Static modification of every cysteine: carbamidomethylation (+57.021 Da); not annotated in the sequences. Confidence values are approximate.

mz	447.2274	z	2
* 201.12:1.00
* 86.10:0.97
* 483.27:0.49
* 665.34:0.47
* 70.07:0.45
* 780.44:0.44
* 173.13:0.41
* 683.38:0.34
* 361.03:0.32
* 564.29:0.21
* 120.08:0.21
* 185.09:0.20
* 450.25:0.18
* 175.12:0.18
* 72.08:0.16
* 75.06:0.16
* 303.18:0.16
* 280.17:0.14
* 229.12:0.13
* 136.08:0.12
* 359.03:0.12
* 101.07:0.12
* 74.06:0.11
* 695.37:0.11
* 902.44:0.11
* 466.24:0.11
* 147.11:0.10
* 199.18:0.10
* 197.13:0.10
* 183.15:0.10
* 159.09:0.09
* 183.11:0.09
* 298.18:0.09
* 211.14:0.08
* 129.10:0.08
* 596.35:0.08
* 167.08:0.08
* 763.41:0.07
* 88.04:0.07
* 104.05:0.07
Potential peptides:
1) DLTNFGAR, probability 99%
Chemical formula: C38H60N12O13 | Mass error: -0.0 ppm | Explained intensity: 43% | Organism: Sordaria macrospora | Measured neutral mass: 892.440 Da | Residues the ladder does not order: D1-L2, G6-A7
Annotation:
m/z 74.06: T immonium
m/z 86.10: L/I immonium
m/z 88.04: a1
m/z 120.08: F immonium
m/z 175.12: y1
m/z 201.12: a2
m/z 229.12: b2
m/z 303.18: y3
m/z 450.25: y4
m/z 564.29: y5
m/z 665.34: y6

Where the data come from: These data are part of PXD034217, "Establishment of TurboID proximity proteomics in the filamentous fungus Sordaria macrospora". Sampled organism(s): Sordaria macrospora. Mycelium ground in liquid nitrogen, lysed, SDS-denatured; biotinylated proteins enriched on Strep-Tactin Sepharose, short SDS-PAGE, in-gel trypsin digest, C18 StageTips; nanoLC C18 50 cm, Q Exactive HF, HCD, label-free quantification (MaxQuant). Conditions of this sample: material: mycelium; medium: Sordaria Westergaard's medium with 50 nM biotin and 40 mg/L arginine; time: 4 days growth; treatment: biotin boost 10 µM, 30 min; extract: biotin affinity purification (Strep-Tactin). The digesting enzyme was trypsin. Source instrument: Q Exactive HF. Note that fragments of known charge are reported as if singly charged.